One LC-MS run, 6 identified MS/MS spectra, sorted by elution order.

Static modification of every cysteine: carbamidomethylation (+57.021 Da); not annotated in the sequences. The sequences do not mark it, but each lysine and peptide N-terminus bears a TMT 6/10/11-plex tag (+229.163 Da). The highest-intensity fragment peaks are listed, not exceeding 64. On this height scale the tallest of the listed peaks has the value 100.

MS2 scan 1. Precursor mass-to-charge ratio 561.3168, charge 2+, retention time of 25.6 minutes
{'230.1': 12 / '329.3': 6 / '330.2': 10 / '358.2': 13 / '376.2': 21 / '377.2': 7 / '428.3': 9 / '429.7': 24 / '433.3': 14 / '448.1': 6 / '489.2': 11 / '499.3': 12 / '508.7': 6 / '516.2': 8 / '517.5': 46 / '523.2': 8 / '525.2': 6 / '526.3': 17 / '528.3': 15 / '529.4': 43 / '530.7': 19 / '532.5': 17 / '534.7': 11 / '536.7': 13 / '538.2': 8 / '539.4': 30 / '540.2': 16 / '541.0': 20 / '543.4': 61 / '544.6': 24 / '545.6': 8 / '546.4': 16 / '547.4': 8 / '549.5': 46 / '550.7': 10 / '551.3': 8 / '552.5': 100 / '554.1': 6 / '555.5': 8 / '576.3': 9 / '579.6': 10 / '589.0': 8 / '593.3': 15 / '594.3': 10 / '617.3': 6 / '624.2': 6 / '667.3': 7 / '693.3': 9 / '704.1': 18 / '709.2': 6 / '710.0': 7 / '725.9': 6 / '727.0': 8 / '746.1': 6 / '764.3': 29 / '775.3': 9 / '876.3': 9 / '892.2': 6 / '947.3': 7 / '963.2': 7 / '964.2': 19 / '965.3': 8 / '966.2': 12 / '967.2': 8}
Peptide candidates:
#1 QAFQATAR (confidence 99%)
Peak identities:
{'230.1': 12 unassigned / '329.3': 6 y3-H2O / '330.2': 10 a1 or y3-NH3 / '358.2': 13 b1 / '376.2': 21 unassigned / '377.2': 7 unassigned / '428.3': 9 unassigned / '429.7': 24 unassigned / '433.3': 14 unassigned / '448.1': 6 unassigned / '489.2': 11 unassigned / '499.3': 12 unassigned / '508.7': 6 unassigned / '516.2': 8 unassigned / '517.5': 46 unassigned / '523.2': 8 unassigned / '525.2': 6 unassigned / '526.3': 17 unassigned / '528.3': 15 y5-H2O / '529.4': 43 unassigned / '530.7': 19 unassigned / '532.5': 17 unassigned / '534.7': 11 unassigned / '536.7': 13 unassigned / '538.2': 8 unassigned / '539.4': 30 unassigned / '540.2': 16 unassigned / '541.0': 20 unassigned / '543.4': 61 unassigned / '544.6': 24 unassigned / '545.6': 8 unassigned / '546.4': 16 y5 / '547.4': 8 unassigned / '549.5': 46 unassigned / '550.7': 10 unassigned / '551.3': 8 unassigned / '552.5': 100 p-H2O++ / '554.1': 6 unassigned / '555.5': 8 unassigned / '576.3': 9 b3 / '579.6': 10 unassigned / '589.0': 8 unassigned / '593.3': 15 unassigned / '594.3': 10 unassigned / '617.3': 6 unassigned / '624.2': 6 unassigned / '667.3': 7 unassigned / '693.3': 9 y6 / '704.1': 18 unassigned / '709.2': 6 unassigned / '710.0': 7 unassigned / '725.9': 6 unassigned / '727.0': 8 unassigned / '746.1': 6 unassigned / '764.3': 29 y7 / '775.3': 9 b5 / '876.3': 9 b6 / '892.2': 6 unassigned / '947.3': 7 unassigned / '963.2': 7 unassigned / '964.2': 19 unassigned / '965.3': 8 unassigned / '966.2': 12 unassigned / '967.2': 8 unassigned}

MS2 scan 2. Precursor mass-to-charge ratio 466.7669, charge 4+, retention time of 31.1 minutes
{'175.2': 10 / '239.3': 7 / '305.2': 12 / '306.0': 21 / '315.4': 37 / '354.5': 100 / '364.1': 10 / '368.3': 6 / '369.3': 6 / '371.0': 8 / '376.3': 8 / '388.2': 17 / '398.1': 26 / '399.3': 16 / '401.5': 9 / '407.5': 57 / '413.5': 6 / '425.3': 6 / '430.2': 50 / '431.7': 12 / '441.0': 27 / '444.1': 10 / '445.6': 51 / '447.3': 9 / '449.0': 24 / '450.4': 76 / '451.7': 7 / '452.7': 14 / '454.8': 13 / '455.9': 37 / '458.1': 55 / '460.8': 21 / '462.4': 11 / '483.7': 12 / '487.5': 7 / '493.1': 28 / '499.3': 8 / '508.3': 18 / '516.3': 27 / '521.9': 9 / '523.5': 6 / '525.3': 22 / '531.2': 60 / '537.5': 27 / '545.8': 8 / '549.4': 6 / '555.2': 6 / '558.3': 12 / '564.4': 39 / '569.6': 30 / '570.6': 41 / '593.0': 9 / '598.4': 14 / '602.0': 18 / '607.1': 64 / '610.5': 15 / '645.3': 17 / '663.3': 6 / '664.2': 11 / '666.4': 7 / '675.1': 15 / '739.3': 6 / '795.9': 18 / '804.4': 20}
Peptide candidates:
#1 RKAEFEEQNVR (confidence 99%)
Peak identities:
{'175.2': 10 y1 / '239.3': 7 unassigned / '305.2': 12 unassigned / '306.0': 21 unassigned / '315.4': 37 unassigned / '354.5': 100 unassigned / '364.1': 10 unassigned / '368.3': 6 unassigned / '369.3': 6 unassigned / '371.0': 8 unassigned / '376.3': 8 unassigned / '388.2': 17 y3 / '398.1': 26 unassigned / '399.3': 16 unassigned / '401.5': 9 unassigned / '407.5': 57 b6+++ / '413.5': 6 unassigned / '425.3': 6 unassigned / '430.2': 50 unassigned / '431.7': 12 unassigned / '441.0': 27 unassigned / '444.1': 10 unassigned / '445.6': 51 unassigned / '447.3': 9 unassigned / '449.0': 24 unassigned / '450.4': 76 b7+++ / '451.7': 7 unassigned / '452.7': 14 unassigned / '454.8': 13 unassigned / '455.9': 37 unassigned / '458.1': 55 unassigned / '460.8': 21 unassigned / '462.4': 11 p-H2O++++ / '483.7': 12 unassigned / '487.5': 7 unassigned / '493.1': 28 unassigned / '499.3': 8 y4-NH3 / '508.3': 18 unassigned / '516.3': 27 y4 / '521.9': 9 unassigned / '523.5': 6 unassigned / '525.3': 22 unassigned / '531.2': 60 b9+++ / '537.5': 27 unassigned / '545.8': 8 b5++ / '549.4': 6 unassigned / '555.2': 6 unassigned / '558.3': 12 unassigned / '564.4': 39 b10+++ / '569.6': 30 unassigned / '570.6': 41 unassigned / '593.0': 9 unassigned / '598.4': 14 unassigned / '602.0': 18 unassigned / '607.1': 64 unassigned / '610.5': 15 b6++ / '645.3': 17 y5 / '663.3': 6 unassigned / '664.2': 11 unassigned / '666.4': 7 unassigned / '675.1': 15 b7++ / '739.3': 6 unassigned / '795.9': 18 b9++ / '804.4': 20 unassigned}

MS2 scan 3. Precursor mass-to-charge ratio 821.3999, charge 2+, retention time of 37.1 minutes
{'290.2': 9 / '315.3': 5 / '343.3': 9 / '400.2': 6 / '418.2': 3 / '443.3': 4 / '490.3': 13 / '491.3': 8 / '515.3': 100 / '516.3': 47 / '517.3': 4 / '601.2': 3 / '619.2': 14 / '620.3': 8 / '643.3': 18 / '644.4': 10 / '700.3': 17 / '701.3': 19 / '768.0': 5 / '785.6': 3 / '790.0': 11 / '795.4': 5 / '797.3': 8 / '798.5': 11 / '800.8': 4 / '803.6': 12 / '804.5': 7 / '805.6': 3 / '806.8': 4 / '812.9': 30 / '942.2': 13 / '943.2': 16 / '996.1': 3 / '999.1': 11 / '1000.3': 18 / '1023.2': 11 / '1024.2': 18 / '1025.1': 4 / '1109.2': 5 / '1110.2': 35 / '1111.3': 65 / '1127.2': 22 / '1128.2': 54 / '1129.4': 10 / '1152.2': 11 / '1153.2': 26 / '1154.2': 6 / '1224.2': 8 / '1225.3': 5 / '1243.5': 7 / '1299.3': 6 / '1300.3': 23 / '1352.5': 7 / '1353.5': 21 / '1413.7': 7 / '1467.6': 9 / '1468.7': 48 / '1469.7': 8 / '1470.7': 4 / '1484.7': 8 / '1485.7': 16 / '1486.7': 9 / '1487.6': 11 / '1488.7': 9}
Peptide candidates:
#1 LGDQGPPEEAEDR (confidence 99%)
Peak identities:
{'290.2': 9 y2 / '315.3': 5 a1 / '343.3': 9 b1 / '400.2': 6 b2 / '418.2': 3 unassigned / '443.3': 4 unassigned / '490.3': 13 y4 / '491.3': 8 unassigned / '515.3': 100 b3 / '516.3': 47 unassigned / '517.3': 4 unassigned / '601.2': 3 y5-H2O / '619.2': 14 y5 / '620.3': 8 unassigned / '643.3': 18 b4 / '644.4': 10 unassigned / '700.3': 17 b5 / '701.3': 19 unassigned / '768.0': 5 unassigned / '785.6': 3 unassigned / '790.0': 11 unassigned / '795.4': 5 unassigned / '797.3': 8 b6 / '798.5': 11 unassigned / '800.8': 4 unassigned / '803.6': 12 unassigned / '804.5': 7 unassigned / '805.6': 3 unassigned / '806.8': 4 unassigned / '812.9': 30 unassigned / '942.2': 13 y8 / '943.2': 16 unassigned / '996.1': 3 unassigned / '999.1': 11 y9 / '1000.3': 18 unassigned / '1023.2': 11 b8 / '1024.2': 18 unassigned / '1025.1': 4 unassigned / '1109.2': 5 unassigned / '1110.2': 35 unassigned / '1111.3': 65 unassigned / '1127.2': 22 y10 / '1128.2': 54 unassigned / '1129.4': 10 unassigned / '1152.2': 11 unassigned / '1153.2': 26 unassigned / '1154.2': 6 unassigned / '1224.2': 8 unassigned / '1225.3': 5 unassigned / '1243.5': 7 unassigned / '1299.3': 6 y12 / '1300.3': 23 unassigned / '1352.5': 7 b11 / '1353.5': 21 unassigned / '1413.7': 7 unassigned / '1467.6': 9 b12 / '1468.7': 48 unassigned / '1469.7': 8 unassigned / '1470.7': 4 unassigned / '1484.7': 8 unassigned / '1485.7': 16 unassigned / '1486.7': 9 unassigned / '1487.6': 11 unassigned / '1488.7': 9 unassigned}

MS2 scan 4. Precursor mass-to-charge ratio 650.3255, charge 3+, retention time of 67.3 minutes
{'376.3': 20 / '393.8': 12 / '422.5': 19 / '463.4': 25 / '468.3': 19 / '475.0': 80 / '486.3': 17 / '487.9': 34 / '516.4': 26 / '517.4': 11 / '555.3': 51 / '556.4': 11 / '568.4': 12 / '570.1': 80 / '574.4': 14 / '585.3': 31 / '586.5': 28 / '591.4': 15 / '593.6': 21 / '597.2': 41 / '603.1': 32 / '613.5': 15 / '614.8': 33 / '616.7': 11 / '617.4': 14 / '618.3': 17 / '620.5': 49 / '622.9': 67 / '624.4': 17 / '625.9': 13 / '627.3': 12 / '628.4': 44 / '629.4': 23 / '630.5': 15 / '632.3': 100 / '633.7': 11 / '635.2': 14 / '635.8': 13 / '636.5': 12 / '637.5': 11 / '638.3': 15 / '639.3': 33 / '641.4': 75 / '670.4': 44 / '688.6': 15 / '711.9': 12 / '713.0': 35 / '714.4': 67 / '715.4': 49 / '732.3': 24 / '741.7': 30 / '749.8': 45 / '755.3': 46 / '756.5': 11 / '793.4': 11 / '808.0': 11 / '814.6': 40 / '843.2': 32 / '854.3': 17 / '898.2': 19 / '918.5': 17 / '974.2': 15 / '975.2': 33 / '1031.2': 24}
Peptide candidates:
#1 EICPGGMGYTVSGVHR (confidence 90%)
Peak identities:
{'376.3': 20 unassigned / '393.8': 12 unassigned / '422.5': 19 unassigned / '463.4': 25 unassigned / '468.3': 19 y4 / '475.0': 80 unassigned / '486.3': 17 unassigned / '487.9': 34 unassigned / '516.4': 26 b8++ / '517.4': 11 unassigned / '555.3': 51 y5 / '556.4': 11 y5 M+1 / '568.4': 12 unassigned / '570.1': 80 unassigned / '574.4': 14 unassigned / '585.3': 31 unassigned / '586.5': 28 unassigned / '591.4': 15 unassigned / '593.6': 21 unassigned / '597.2': 41 unassigned / '603.1': 32 unassigned / '613.5': 15 unassigned / '614.8': 33 unassigned / '616.7': 11 unassigned / '617.4': 14 unassigned / '618.3': 17 unassigned / '620.5': 49 unassigned / '622.9': 67 unassigned / '624.4': 17 unassigned / '625.9': 13 unassigned / '627.3': 12 unassigned / '628.4': 44 unassigned / '629.4': 23 unassigned / '630.5': 15 unassigned / '632.3': 100 b3 / '633.7': 11 unassigned / '635.2': 14 unassigned / '635.8': 13 unassigned / '636.5': 12 unassigned / '637.5': 11 unassigned / '638.3': 15 unassigned / '639.3': 33 unassigned / '641.4': 75 unassigned / '670.4': 44 unassigned / '688.6': 15 unassigned / '711.9': 12 unassigned / '713.0': 35 unassigned / '714.4': 67 unassigned / '715.4': 49 unassigned / '732.3': 24 unassigned / '741.7': 30 b12++ / '749.8': 45 unassigned / '755.3': 46 y7 / '756.5': 11 y7 M+1 / '793.4': 11 unassigned / '808.0': 11 unassigned / '814.6': 40 unassigned / '843.2': 32 b6 / '854.3': 17 unassigned / '898.2': 19 unassigned / '918.5': 17 y8 / '974.2': 15 unassigned / '975.2': 33 unassigned / '1031.2': 24 b8}

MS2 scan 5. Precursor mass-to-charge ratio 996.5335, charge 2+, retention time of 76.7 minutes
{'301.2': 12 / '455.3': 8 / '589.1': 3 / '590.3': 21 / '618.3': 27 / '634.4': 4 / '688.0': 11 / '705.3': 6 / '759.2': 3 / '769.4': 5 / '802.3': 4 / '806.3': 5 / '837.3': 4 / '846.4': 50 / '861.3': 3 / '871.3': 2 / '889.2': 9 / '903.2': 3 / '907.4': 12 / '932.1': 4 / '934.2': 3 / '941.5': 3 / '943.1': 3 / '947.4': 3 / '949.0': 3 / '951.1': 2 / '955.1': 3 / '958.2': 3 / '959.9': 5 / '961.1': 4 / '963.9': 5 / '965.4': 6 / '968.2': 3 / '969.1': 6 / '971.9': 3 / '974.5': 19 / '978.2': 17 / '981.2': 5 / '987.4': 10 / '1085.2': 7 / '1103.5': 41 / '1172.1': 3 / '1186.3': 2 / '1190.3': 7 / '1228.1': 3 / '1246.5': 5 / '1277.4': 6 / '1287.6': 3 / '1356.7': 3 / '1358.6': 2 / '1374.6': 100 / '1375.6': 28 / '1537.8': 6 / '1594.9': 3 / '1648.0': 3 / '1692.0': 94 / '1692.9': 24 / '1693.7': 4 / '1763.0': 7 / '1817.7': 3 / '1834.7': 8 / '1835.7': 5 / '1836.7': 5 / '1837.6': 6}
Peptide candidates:
#1 APGYPSSPVTTASGTTLR (confidence 99%)
Peak identities:
{'301.2': 12 b1 / '455.3': 8 b3 / '589.1': 3 unassigned / '590.3': 21 a4 / '618.3': 27 b4 / '634.4': 4 y6 / '688.0': 11 y14++ / '705.3': 6 y7 / '759.2': 3 unassigned / '769.4': 5 y15++ / '802.3': 4 b6 / '806.3': 5 y8 / '837.3': 4 unassigned / '846.4': 50 y17++ / '861.3': 3 a7 / '871.3': 2 b7-H2O / '889.2': 9 b7 / '903.2': 3 unassigned / '907.4': 12 y9 / '932.1': 4 unassigned / '934.2': 3 unassigned / '941.5': 3 unassigned / '943.1': 3 unassigned / '947.4': 3 unassigned / '949.0': 3 unassigned / '951.1': 2 unassigned / '955.1': 3 unassigned / '958.2': 3 unassigned / '959.9': 5 unassigned / '961.1': 4 unassigned / '963.9': 5 unassigned / '965.4': 6 unassigned / '968.2': 3 unassigned / '969.1': 6 unassigned / '971.9': 3 unassigned / '974.5': 19 unassigned / '978.2': 17 unassigned / '981.2': 5 unassigned / '987.4': 10 p-H2O++ / '1085.2': 7 unassigned / '1103.5': 41 y11 / '1172.1': 3 unassigned / '1186.3': 2 unassigned / '1190.3': 7 unassigned / '1228.1': 3 unassigned / '1246.5': 5 unassigned / '1277.4': 6 unassigned / '1287.6': 3 b11 / '1356.7': 3 y14-H2O / '1358.6': 2 b12 / '1374.6': 100 y14 / '1375.6': 28 y14 M+1 / '1537.8': 6 y15 / '1594.9': 3 y16 / '1648.0': 3 unassigned / '1692.0': 94 y17 / '1692.9': 24 y17 M+1 / '1693.7': 4 unassigned / '1763.0': 7 unassigned / '1817.7': 3 b17 / '1834.7': 8 unassigned / '1835.7': 5 unassigned / '1836.7': 5 unassigned / '1837.6': 6 unassigned}

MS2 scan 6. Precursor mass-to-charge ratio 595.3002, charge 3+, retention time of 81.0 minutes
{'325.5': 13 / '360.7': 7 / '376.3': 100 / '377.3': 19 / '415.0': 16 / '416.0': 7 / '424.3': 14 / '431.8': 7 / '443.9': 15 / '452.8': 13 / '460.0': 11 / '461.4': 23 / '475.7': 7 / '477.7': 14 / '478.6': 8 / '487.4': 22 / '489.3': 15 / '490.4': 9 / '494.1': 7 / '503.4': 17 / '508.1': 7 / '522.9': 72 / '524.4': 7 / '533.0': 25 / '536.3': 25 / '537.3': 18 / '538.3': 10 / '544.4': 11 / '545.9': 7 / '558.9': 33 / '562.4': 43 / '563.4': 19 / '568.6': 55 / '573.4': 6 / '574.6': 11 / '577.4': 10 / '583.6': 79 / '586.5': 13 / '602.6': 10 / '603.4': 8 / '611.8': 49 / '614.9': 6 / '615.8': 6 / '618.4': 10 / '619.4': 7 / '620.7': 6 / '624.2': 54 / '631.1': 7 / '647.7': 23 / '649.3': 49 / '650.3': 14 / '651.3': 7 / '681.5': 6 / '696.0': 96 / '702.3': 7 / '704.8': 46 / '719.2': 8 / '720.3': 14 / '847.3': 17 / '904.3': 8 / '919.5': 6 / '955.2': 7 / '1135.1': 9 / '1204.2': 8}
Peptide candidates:
#1 YYYQGCASWK (confidence 99%)
Peak identities:
{'325.5': 13 y3++ / '360.7': 7 y4++ / '376.3': 100 y1 / '377.3': 19 y1 M+1 / '415.0': 16 unassigned / '416.0': 7 unassigned / '424.3': 14 unassigned / '431.8': 7 y5-H2O++ / '443.9': 15 b5-H2O++ / '452.8': 13 b5++ / '460.0': 11 unassigned / '461.4': 23 unassigned / '475.7': 7 unassigned / '477.7': 14 unassigned / '478.6': 8 unassigned / '487.4': 22 unassigned / '489.3': 15 unassigned / '490.4': 9 unassigned / '494.1': 7 unassigned / '503.4': 17 unassigned / '508.1': 7 unassigned / '522.9': 72 unassigned / '524.4': 7 unassigned / '533.0': 25 b6++ / '536.3': 25 unassigned / '537.3': 18 unassigned / '538.3': 10 unassigned / '544.4': 11 y2-H2O / '545.9': 7 unassigned / '558.9': 33 unassigned / '562.4': 43 y2 / '563.4': 19 y2 M+1 / '568.6': 55 b7++ / '573.4': 6 unassigned / '574.6': 11 unassigned / '577.4': 10 unassigned / '583.6': 79 unassigned / '586.5': 13 unassigned / '602.6': 10 unassigned / '603.4': 8 unassigned / '611.8': 49 b8++ / '614.9': 6 y8++ / '615.8': 6 unassigned / '618.4': 10 unassigned / '619.4': 7 unassigned / '620.7': 6 unassigned / '624.2': 54 unassigned / '631.1': 7 unassigned / '647.7': 23 unassigned / '649.3': 49 y3 / '650.3': 14 y3 M+1 / '651.3': 7 unassigned / '681.5': 6 unassigned / '696.0': 96 b9-H2O++ or y9++ / '702.3': 7 unassigned / '704.8': 46 b9++ / '719.2': 8 b3 / '720.3': 14 y4 / '847.3': 17 b4 / '904.3': 8 b5 / '919.5': 6 y6-H2O / '955.2': 7 unassigned / '1135.1': 9 unassigned / '1204.2': 8 unassigned}

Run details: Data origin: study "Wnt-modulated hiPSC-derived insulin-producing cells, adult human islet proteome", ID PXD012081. Sample source (organism): Homo sapiens. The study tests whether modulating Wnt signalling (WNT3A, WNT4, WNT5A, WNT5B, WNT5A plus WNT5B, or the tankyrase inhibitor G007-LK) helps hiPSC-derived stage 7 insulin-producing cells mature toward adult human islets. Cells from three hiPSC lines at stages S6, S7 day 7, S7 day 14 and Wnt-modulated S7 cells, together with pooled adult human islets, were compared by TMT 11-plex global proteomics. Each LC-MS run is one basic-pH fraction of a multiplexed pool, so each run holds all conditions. Conditions of this sample: run type: fraction series; material: hiPSC-derived pancreatic endocrine cells and adult pancreatic islets (mixed in TMT pool); extract: basic pH reversed-phase peptide fraction. The digesting enzyme was trypsin. The mass spectrometer used was Orbitrap Fusion, with CID as the fragmentation method. The fragment scans are low resolution (about ±0.5 m/z).